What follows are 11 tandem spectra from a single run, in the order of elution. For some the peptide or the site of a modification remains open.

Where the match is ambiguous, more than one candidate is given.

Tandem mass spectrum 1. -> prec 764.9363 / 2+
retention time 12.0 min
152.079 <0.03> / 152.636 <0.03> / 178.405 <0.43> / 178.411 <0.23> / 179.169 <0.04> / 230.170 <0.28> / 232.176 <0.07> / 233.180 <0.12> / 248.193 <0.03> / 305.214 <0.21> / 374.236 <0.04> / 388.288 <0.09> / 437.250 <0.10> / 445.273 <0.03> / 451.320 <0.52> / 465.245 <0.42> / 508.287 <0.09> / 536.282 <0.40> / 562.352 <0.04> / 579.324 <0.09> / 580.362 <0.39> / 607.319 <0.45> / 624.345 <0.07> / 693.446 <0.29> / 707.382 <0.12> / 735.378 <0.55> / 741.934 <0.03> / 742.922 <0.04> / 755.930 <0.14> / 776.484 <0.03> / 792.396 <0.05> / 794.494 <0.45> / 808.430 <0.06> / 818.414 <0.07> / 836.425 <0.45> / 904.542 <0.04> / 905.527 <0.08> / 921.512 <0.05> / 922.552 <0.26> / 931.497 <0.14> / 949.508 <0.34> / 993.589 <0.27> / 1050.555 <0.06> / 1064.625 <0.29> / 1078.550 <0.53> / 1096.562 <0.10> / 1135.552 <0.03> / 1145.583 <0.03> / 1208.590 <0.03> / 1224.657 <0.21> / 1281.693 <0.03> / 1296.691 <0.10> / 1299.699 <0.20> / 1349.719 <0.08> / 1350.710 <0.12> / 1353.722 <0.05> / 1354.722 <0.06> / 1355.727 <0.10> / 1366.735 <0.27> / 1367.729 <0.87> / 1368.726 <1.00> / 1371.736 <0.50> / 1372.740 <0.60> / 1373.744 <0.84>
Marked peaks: 305.214 = whole tag, 437.250 = a(1), 451.320 = y(1), 465.245 = b(1), 508.287 = a(2), 536.282 = b(2), 562.352 = y(2)-H2O, 579.324 = a(3), 580.362 = y(2), 607.319 = b(3), 693.446 = y(3), 707.382 = a(4), 735.378 = b(4), 755.930 = precursor-H2O++, 776.484 = y(4)-H2O, 794.494 = y(4), 808.430 = a(5), 818.414 = b(5)-H2O, 836.425 = b(5), 904.542 = y(5)-H2O, 905.527 = y(5)-NH3, 921.512 = a(6), 922.552 = y(5), 931.497 = b(6)-H2O, 949.508 = b(6), 993.589 = y(6), 1050.555 = a(7), 1064.625 = y(7), 1078.550 = b(7)
Proposed sequence: (tmtpro)-C(cam)AAQTLEK(tmtpro)
Certainty: 99%

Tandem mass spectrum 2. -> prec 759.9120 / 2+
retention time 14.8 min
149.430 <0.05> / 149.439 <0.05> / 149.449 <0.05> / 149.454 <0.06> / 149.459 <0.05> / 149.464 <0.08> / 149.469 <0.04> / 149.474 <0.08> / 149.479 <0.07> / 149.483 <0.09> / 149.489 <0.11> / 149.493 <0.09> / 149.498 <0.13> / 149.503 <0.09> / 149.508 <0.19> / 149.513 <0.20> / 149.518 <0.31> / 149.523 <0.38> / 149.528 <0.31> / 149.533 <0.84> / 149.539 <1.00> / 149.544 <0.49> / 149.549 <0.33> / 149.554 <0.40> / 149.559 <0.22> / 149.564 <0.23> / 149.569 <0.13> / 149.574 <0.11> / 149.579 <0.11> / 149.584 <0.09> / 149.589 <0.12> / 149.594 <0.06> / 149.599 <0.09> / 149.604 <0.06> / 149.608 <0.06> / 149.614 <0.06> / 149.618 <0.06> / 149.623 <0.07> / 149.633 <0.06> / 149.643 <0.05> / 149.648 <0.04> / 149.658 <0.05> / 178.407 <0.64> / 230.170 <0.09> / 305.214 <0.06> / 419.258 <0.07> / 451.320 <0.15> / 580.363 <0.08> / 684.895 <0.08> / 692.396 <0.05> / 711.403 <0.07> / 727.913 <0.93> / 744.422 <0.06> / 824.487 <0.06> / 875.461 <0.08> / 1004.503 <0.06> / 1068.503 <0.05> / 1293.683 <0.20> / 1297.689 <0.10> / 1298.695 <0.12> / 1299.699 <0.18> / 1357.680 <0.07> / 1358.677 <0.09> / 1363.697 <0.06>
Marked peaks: 305.214 = whole tag, 419.258 = b(1), 451.320 = y(1), 580.363 = y(2), 711.403 = y(3), 727.913 = precursor-CH4SO++, 744.422 = b(4)-CH4SO, 824.487 = y(4), 875.461 = b(5)-CH4SO, 1004.503 = b(6)-CH4SO, 1068.503 = b(6)
Proposed sequence: (tmtpro)-NM(ox)ELMEK(tmtpro)
Certainty: 80%
Could also be: (tmtpro)-M(ox)NELMEK(tmtpro) (confidence 10%)

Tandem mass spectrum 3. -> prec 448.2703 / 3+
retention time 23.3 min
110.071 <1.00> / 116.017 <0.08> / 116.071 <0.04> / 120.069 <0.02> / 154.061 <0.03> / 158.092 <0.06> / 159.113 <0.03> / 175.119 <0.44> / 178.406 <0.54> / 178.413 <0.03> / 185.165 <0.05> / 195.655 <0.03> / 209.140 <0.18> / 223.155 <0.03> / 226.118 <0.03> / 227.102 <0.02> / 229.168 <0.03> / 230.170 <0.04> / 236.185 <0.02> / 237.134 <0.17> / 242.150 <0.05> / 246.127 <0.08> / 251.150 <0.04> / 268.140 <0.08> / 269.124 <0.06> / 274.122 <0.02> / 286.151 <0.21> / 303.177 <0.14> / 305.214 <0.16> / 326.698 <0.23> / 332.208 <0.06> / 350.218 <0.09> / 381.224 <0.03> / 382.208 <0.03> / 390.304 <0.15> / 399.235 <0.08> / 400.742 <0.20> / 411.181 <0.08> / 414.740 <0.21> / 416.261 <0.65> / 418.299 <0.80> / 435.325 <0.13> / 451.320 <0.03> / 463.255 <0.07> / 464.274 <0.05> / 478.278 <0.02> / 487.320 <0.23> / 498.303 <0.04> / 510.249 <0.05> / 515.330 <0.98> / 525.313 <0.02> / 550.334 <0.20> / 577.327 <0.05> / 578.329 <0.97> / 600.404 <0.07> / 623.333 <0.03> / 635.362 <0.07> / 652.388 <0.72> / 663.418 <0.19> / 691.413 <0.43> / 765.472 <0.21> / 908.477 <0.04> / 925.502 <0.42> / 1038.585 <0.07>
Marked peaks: 110.071 = immonium H, 158.092 = y(1)-NH3, 175.119 = y(1), 209.140 = internal HV-CO, 223.155 = internal IH-CO, 237.134 = internal HV, 242.150 = internal IQ, 246.127 = internal C(cam)I-CO, 251.150 = internal IH, 274.122 = internal C(cam)I, 286.151 = y(2)-NH3, 303.177 = y(2), 305.214 = whole tag, 326.698 = y(5)++, 350.218 = internal IHV, 390.304 = a(1), 399.235 = y(3)-NH3, 411.181 = internal C(cam)IH, 414.740 = b(4)++, 416.261 = y(3), 418.299 = b(1), 463.255 = y(7)++, 464.274 = b(5)++, 478.278 = internal HVIQ, 498.303 = y(4)-NH3, 510.249 = internal C(cam)IHV, 515.330 = y(4), 550.334 = a(2), 578.329 = b(2), 635.362 = y(5)-NH3, 652.388 = y(5), 663.418 = a(3), 691.413 = b(3), 765.472 = y(6), 908.477 = y(7)-NH3, 925.502 = y(7)
Proposed sequence: (tmtpro)-LC(cam)IHVIQR
Certainty: 99%

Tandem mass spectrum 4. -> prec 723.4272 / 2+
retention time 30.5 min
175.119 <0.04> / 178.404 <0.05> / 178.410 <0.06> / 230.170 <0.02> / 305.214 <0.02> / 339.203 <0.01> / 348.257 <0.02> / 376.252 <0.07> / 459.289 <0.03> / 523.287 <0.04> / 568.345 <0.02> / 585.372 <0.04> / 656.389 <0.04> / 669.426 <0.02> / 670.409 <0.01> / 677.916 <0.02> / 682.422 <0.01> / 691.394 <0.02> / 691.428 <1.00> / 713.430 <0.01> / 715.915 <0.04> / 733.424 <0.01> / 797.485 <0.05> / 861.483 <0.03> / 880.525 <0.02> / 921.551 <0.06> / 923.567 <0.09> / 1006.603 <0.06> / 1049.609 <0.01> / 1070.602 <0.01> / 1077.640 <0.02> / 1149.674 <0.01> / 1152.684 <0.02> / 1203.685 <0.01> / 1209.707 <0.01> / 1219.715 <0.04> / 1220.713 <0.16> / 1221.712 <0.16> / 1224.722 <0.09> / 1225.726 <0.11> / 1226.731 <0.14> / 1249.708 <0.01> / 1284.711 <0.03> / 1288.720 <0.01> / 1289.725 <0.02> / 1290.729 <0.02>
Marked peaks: 175.119 = y(1), 305.214 = whole tag, 348.257 = a(1), 376.252 = b(1), 459.289 = b(2)-CH4SO, 523.287 = b(2), 568.345 = y(5)-NH3, 585.372 = y(5), 669.426 = b(4)-CH4SO, 691.428 = precursor-CH4SO++, 713.430 = y(6), 733.424 = b(4), 797.485 = b(5)-CH4SO, 861.483 = b(5), 923.567 = y(8), 1006.603 = y(9)-CH4SO, 1070.602 = y(9)
Proposed sequence: (tmtpro)-AM(ox)PLQPSILR
Certainty: 90%

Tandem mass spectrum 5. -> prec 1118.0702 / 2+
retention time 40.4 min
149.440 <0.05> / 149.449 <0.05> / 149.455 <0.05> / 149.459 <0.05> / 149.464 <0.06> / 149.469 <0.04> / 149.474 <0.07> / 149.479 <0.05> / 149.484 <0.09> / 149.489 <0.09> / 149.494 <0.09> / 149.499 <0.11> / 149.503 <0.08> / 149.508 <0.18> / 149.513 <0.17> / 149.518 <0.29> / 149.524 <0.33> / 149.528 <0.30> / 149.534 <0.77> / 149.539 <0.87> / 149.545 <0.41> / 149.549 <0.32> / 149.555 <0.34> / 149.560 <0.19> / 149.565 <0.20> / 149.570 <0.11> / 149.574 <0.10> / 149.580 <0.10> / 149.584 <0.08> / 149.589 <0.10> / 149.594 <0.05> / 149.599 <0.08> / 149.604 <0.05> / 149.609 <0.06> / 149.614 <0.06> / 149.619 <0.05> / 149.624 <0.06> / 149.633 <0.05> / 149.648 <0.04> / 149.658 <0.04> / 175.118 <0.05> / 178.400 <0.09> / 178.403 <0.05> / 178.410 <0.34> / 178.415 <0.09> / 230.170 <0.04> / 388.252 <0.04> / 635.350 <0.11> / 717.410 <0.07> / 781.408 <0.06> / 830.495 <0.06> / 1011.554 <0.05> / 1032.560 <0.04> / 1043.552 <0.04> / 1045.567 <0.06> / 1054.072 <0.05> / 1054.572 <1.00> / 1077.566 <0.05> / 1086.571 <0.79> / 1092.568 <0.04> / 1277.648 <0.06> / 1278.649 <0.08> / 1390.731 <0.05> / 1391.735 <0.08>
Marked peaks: 175.118 = y(1), 635.350 = y(5), 717.410 = b(4)-CH4SO, 781.408 = b(4), 830.495 = b(5)-CH4SO, 1092.568 = y(10)-CH4SO, 1277.648 = y(12)-CH4SO, 1278.649 = y(12)-CH4SO 13C, 1390.731 = y(13)-CH4SO, 1391.735 = y(13)-CH4SO 13C
Proposed sequence: (tmtpro)-M(ox)ETVLGQSM(ox)SSLPLSYR
Certainty: 60%
Could also be: other (confidence 40%)

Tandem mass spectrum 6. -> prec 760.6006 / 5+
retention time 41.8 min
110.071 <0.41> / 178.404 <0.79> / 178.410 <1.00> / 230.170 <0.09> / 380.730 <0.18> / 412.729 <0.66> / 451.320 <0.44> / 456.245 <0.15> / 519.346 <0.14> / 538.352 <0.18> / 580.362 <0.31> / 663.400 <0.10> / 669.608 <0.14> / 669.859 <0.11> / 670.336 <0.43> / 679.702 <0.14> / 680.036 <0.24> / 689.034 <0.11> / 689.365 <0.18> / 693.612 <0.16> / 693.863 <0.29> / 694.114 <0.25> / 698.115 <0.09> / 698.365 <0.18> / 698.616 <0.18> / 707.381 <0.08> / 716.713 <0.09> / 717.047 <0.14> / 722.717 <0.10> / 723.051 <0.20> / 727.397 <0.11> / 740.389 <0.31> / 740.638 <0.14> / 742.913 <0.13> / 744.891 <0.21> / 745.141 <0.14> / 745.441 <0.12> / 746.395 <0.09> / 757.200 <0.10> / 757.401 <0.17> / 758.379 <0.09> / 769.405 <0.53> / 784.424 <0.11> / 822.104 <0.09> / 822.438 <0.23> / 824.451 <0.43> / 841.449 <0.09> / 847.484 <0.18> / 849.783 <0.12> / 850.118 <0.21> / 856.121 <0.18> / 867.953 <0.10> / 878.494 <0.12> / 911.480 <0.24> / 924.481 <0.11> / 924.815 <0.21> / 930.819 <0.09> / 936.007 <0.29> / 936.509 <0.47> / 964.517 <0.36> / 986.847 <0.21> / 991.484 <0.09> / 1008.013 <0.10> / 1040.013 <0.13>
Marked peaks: 110.071 = immonium H, 380.730 = y(4)-CH4SO++, 412.729 = y(4)++, 451.320 = y(1), 456.245 = y(5)++, 519.346 = b(2), 580.362 = y(2), 663.400 = y(3)-CH4SO, 689.034 = b(16)+++, 689.365 = b(16)+++ 13C, 722.717 = b(17)+++, 723.051 = b(17)+++ 13C, 727.397 = y(3), 745.441 = b(4), 746.395 = b(18)+++, 757.200 = precursor-NH3^5, 757.401 = precursor-NH3^5 13C, 822.104 = b(20)+++, 822.438 = b(20)+++ 13C, 824.451 = y(4), 847.484 = y(5)-CH4SO, 867.953 = y(13)++, 878.494 = b(13)++, 911.480 = y(5), 936.007 = b(14)++, 936.509 = b(14)++ 13C, 964.517 = b(15)++
Proposed sequence: (tmtpro)-TIPELSVRPSELEDGHTALNTHSVSPM(ox)EK(tmtpro)
Certainty: 99%

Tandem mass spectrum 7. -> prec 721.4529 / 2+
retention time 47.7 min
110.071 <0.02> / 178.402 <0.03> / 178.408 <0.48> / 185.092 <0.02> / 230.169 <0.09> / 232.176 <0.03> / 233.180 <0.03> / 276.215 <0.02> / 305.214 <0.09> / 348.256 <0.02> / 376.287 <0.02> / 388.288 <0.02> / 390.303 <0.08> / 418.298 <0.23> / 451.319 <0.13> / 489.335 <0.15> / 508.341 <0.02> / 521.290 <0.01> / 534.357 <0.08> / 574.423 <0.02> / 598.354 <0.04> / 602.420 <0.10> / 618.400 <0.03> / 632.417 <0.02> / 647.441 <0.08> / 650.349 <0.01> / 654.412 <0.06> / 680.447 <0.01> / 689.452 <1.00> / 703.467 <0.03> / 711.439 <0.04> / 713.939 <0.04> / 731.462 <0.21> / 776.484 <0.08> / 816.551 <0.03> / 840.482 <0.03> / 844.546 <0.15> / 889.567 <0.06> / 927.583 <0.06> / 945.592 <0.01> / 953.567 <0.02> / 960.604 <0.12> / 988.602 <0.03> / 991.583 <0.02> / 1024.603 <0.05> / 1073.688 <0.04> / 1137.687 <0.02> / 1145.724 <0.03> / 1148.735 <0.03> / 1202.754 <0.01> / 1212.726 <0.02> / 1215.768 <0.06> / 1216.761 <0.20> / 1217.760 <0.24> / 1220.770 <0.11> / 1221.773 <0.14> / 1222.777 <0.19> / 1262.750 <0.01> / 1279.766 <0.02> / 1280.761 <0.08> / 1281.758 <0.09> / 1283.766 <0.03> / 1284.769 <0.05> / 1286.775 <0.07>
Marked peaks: 305.214 = whole tag, 390.303 = a(1), 418.298 = b(1), 451.319 = y(1), 489.335 = b(2), 534.357 = y(2)-CH4SO, 574.423 = a(3), 598.354 = y(2), 602.420 = b(3), 647.441 = y(3)-CH4SO, 689.452 = precursor-CH4SO++, 703.467 = a(4), 711.439 = y(3), 731.462 = b(4), 776.484 = y(4)-CH4SO, 816.551 = a(5), 840.482 = y(4), 844.546 = b(5), 889.567 = y(5)-CH4SO, 927.583 = b(6)-CH4SO, 953.567 = y(5), 960.604 = y(6)-CH4SO, 991.583 = b(6), 1024.603 = y(6)
Proposed sequence: (tmtpro)-LALELM(ox)K(tmtpro)
Certainty: 99%

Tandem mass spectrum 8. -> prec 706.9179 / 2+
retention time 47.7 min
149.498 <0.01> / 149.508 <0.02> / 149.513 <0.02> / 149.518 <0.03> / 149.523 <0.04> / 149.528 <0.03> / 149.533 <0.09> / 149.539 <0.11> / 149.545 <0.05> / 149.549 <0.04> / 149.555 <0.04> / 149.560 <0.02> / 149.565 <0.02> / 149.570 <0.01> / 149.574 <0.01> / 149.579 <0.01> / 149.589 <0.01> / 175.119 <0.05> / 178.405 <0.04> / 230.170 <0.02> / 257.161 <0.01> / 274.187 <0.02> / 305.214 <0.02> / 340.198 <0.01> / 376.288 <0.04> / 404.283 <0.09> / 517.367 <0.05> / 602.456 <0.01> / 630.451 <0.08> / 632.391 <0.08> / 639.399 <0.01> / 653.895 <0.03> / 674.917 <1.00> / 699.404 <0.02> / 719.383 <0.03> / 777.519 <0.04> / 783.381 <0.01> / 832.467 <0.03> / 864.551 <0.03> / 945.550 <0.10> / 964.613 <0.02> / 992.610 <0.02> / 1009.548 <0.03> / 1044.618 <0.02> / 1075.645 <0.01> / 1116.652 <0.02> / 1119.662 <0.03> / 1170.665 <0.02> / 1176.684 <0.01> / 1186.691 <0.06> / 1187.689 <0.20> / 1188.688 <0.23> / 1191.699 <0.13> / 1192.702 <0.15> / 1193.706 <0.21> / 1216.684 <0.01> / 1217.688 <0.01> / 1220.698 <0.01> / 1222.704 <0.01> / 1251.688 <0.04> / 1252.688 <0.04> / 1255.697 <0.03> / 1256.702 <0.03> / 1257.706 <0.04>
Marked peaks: 175.119 = y(1), 257.161 = y(2)-NH3, 274.187 = y(2), 305.214 = whole tag, 376.288 = a(1), 404.283 = b(1), 517.367 = b(2), 602.456 = a(3), 630.451 = b(3), 674.917 = precursor-CH4SO++, 719.383 = y(6)-CH4SO, 777.519 = b(4), 783.381 = y(6), 832.467 = y(7)-CH4SO, 864.551 = b(5), 945.550 = y(8)-CH4SO, 964.613 = a(6), 992.610 = b(6), 1009.548 = y(8), 1075.645 = b(7)-CH4SO, 1220.698 = b(8)-H2O
Proposed sequence: (tmtpro)-VLIFSQM(ox)VR
Certainty: 90%

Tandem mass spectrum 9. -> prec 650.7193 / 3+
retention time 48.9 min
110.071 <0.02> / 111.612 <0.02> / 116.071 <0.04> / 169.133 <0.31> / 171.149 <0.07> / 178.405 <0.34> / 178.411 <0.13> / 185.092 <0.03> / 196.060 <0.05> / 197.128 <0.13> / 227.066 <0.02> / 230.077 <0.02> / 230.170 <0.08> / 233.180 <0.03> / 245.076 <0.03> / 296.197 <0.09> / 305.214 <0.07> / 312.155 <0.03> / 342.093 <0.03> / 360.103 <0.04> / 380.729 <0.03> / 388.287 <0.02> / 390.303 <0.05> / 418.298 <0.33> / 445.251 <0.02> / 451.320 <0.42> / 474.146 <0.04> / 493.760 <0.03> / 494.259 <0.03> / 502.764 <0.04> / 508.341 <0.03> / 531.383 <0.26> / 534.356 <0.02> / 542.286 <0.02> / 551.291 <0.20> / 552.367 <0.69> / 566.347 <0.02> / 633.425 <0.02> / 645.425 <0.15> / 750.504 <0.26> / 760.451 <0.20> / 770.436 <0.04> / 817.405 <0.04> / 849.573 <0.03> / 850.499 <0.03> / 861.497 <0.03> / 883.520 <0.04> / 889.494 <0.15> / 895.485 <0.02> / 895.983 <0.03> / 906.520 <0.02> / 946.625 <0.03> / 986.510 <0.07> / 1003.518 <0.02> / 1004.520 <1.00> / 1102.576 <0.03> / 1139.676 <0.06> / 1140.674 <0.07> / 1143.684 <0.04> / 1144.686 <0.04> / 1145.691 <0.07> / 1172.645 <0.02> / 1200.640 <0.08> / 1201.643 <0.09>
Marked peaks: 169.133 = internal PV-CO, 197.128 = internal PV, 227.066 = internal DE-H2O, 230.077 = internal ND, 245.076 = internal DE, 296.197 = internal PVV, 305.214 = whole tag, 312.155 = internal DPV, 342.093 = internal DED-H2O, 360.103 = internal DED, 390.303 = a(1), 418.298 = b(1), 451.320 = y(1), 474.146 = internal NDED, 531.383 = b(2), 534.356 = y(2)-H2O, 552.367 = y(2), 633.425 = y(3)-H2O, 645.425 = b(3), 750.504 = y(4), 760.451 = b(4), 849.573 = y(5), 861.497 = a(5), 889.494 = b(5), 946.625 = y(6), 986.510 = b(6)-H2O, 1004.520 = b(6), 1172.645 = a(8), 1200.640 = b(8), 1201.643 = b(8) 13C
Proposed sequence: (tmtpro)-LLNDEDPVVVTK(tmtpro)
Certainty: 99%

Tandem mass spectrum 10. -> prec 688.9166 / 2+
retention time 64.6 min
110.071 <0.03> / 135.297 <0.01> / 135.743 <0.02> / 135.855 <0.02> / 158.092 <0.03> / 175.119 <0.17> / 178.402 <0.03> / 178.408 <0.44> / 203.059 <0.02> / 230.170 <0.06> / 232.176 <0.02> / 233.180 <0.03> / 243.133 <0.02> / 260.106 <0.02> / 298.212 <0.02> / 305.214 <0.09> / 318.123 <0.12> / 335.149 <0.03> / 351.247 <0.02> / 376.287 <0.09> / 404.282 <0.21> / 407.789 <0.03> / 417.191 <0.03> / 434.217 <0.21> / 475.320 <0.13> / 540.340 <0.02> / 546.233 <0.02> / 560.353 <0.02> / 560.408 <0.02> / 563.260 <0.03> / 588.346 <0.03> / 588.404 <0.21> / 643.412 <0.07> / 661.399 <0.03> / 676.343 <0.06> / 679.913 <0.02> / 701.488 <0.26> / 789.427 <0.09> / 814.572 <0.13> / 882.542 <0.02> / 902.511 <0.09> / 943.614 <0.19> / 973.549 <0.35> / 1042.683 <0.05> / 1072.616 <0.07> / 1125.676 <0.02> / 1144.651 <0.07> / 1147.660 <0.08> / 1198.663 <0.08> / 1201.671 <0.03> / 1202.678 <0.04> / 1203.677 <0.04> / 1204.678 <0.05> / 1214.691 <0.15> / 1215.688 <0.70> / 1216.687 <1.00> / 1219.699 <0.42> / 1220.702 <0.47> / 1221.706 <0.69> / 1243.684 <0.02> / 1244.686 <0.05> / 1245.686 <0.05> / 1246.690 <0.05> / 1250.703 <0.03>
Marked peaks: 158.092 = y(1)-NH3, 175.119 = y(1), 298.212 = internal ALL, 305.214 = whole tag, 318.123 = y(2)-NH3, 335.149 = y(2), 376.287 = a(1), 404.282 = b(1), 417.191 = y(3)-NH3, 434.217 = y(3), 475.320 = b(2), 546.233 = y(4)-NH3, 560.408 = a(3), 563.260 = y(4), 588.404 = b(3), 676.343 = y(5), 679.913 = precursor-H2O++, 701.488 = b(4), 789.427 = y(6), 814.572 = b(5), 902.511 = y(7), 943.614 = b(6), 973.549 = y(8), 1042.683 = b(7)
Proposed sequence: (tmtpro)-VALLLEVC(cam)R
Certainty: 99%

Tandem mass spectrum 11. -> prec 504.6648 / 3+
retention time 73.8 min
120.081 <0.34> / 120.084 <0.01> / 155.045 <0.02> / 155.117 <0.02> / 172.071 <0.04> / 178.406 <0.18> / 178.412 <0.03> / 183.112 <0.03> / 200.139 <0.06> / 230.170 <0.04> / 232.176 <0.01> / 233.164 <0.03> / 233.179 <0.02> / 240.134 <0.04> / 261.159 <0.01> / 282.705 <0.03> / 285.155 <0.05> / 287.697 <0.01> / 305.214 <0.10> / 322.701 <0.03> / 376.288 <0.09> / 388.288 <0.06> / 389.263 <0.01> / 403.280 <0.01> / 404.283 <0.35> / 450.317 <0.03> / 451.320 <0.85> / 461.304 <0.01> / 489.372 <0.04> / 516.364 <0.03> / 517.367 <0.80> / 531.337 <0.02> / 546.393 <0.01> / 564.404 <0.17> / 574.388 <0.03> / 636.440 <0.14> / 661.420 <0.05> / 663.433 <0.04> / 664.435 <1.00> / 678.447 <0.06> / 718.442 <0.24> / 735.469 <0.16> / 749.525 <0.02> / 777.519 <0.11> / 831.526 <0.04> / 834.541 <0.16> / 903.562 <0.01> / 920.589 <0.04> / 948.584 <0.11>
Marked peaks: 120.081 = immonium F, 172.071 = internal GN, 233.164 = internal LF-CO, 261.159 = internal LF, 282.705 = y(2)++, 285.155 = internal LGN, 305.214 = whole tag, 376.288 = a(1), 404.283 = b(1), 451.320 = y(1), 489.372 = a(2), 517.367 = b(2), 546.393 = y(2)-H2O, 564.404 = y(2), 636.440 = a(3), 661.420 = y(3)-NH3, 664.435 = b(3), 678.447 = y(3), 718.442 = y(4)-NH3, 735.469 = y(4), 749.525 = a(4), 777.519 = b(4), 831.526 = y(5)-NH3, 834.541 = b(5), 920.589 = a(6), 948.584 = b(6)
Proposed sequence: (tmtpro)-VLFLGNLK(tmtpro)
Certainty: 99%

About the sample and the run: The sample comes from Homo sapiens. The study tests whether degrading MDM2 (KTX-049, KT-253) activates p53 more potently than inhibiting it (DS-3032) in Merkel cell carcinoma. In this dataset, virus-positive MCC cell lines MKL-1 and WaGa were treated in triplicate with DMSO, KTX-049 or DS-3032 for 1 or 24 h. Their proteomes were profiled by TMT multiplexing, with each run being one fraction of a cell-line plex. Cells lysed in 8 M urea/EPPS, reduced (TCEP), alkylated (iodoacetamide), methanol-chloroform precipitated, trypsin digested, TMT labelled and fractionated; analysed on Orbitrap Fusion Lumos. The digesting enzyme was trypsin. Measured on Orbitrap Fusion Lumos (HCD).